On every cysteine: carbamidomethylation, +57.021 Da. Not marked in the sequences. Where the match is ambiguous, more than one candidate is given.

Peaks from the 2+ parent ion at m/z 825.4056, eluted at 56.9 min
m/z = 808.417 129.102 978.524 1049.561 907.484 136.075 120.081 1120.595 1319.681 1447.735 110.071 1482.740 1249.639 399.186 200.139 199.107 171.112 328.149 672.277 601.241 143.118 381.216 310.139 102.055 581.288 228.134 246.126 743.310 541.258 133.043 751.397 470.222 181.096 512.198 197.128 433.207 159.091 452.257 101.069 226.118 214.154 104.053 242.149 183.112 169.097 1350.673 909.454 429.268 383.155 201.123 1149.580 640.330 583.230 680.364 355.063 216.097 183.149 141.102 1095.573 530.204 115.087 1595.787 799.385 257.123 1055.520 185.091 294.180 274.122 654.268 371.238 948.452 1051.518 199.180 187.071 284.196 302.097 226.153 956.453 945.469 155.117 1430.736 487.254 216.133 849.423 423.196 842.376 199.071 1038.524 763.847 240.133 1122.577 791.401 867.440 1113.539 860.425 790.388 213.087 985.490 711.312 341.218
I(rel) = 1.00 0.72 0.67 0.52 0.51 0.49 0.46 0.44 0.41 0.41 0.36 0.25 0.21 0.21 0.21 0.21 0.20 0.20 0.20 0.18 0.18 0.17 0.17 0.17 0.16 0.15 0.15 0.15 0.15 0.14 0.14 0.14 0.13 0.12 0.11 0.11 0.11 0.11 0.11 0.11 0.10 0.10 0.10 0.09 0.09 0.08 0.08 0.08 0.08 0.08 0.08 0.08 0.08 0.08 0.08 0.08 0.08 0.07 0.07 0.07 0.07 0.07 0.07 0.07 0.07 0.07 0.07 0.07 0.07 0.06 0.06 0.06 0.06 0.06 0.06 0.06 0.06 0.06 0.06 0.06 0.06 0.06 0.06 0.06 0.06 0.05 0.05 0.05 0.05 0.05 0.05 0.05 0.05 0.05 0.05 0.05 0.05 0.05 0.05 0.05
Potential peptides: {"SDPTEAAAVGAVEASFK": 0.99}
PTMs: none
Formula: C71H112N18O27
Calculated monoisotopic mass: 1648.7944 Da
Error: +1.3 ppm
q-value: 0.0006
Source protein: Pyruvate kinase PKM (Pkm, P52480)
Protein positions: 406-422
Protein's organism: Mus musculus
Order not shown by the fragments: S1-D2, F16-K17
Fragment annotation: 102.055 Imm-E | 120.081 Imm-F | 129.102 y1-H2O | 143.118 int. AV-CO | 171.112 int. AV | 181.096 int. PT-H2O | 185.091 int. DP-CO | 199.107 int. PT | 213.087 int. DP | 228.134 int. AVG | 242.149 int. AAV | 294.180 y2 | 310.139 int. PTE-H2O | 328.149 int. PTE | 381.216 y3 | 383.155 b4-H2O | 399.186 int. PTEA | 452.257 y4 | 470.222 int. PTEAA | 512.198 b5-H2O | 530.204 b5 | 541.258 int. PTEAAA | 581.288 y5 | 583.230 b6-H2O | 601.241 b6 | 654.268 b7-H2O | 672.277 b7 | 680.364 y6 | 743.310 b8 | 751.397 y7 | 791.401 y8-NH3 | 808.417 y8 | 842.376 b9 | 907.484 y9 | 978.524 y10 | 1049.561 y11 | 1051.518 b12-H2O | 1120.595 y12 | 1249.639 y13 | 1350.673 y14 | 1430.736 y15-NH3 | 1447.735 y15

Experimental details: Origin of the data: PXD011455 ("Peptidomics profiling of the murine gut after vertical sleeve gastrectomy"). The sample is from Mus musculus. The sample: extract: 80% acetonitrile supernatant, HLB solid phase extraction, reduced and alkylated peptides. Peptides analyzed as is, no protease digest. The mass spectrometer used for acquisition was Q Exactive.